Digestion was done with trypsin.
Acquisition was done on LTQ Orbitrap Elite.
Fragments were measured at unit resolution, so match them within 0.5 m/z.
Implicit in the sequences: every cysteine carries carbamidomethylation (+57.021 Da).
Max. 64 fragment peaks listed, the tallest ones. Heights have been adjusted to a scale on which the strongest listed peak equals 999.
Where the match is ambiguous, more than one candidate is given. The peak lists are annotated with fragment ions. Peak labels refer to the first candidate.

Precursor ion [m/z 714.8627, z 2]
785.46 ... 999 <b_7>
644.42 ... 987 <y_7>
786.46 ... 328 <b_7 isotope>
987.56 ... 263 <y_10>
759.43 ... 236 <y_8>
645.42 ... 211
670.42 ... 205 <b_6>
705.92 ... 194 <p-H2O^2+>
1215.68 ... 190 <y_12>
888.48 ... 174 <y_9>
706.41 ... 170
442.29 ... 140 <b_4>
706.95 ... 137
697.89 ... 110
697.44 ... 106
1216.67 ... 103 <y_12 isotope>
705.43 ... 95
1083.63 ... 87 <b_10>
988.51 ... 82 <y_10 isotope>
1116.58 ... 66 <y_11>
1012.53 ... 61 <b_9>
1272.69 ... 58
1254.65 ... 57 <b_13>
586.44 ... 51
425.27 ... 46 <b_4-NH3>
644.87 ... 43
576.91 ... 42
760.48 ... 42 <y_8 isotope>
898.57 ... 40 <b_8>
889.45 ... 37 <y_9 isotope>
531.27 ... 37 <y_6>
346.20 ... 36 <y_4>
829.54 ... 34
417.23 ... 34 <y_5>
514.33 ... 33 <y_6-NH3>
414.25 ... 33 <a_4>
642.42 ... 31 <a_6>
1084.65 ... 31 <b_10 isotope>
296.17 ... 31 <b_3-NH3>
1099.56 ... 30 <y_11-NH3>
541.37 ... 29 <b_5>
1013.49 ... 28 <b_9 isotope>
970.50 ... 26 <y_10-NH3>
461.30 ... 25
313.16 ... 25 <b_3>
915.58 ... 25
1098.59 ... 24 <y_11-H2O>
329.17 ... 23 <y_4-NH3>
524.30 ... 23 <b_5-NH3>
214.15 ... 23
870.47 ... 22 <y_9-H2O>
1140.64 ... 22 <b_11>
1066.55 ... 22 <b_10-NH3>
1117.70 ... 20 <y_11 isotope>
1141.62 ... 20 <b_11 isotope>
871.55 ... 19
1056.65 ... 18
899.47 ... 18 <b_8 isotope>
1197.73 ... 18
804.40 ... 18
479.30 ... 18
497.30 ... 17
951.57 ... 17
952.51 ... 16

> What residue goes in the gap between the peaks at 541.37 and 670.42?
Taking the difference yields 129.05, in agreement with glutamate (E), residue mass 129.04.

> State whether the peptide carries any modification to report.
None.

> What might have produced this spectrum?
{"GRVEVEDLNAGGGR": 0.99}

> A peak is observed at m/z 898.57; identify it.
That peak, m/z 898.57, is b_8: the first 8 residues (GRVEVEDL), charge 1+.

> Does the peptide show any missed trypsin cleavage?
Missed cleavages: 1; C-terminal to R2.

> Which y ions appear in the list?
y4, y5, y6, y7, y8, y9, y10, y11 and y12.

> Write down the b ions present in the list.
b3, b4, b5, b6, b7, b8, b9, b10, b11 and b13.